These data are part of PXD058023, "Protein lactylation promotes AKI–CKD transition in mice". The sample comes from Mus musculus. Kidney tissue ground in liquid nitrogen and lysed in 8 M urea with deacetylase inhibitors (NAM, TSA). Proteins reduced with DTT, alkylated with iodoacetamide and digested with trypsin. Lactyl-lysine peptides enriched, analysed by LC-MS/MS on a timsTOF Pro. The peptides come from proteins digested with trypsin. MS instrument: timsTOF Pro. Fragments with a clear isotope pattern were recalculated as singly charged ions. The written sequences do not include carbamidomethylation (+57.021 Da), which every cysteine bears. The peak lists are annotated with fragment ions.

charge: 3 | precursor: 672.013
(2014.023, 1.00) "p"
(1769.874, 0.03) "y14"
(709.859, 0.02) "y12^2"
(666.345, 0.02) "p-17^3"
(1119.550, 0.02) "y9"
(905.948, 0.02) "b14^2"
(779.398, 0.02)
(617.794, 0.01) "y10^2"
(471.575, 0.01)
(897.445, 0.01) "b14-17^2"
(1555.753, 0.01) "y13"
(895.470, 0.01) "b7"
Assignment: MIK(+86.04)HALDFIQHFNEGK
Certainty: 40%
Neutral mass: 2013.017 Da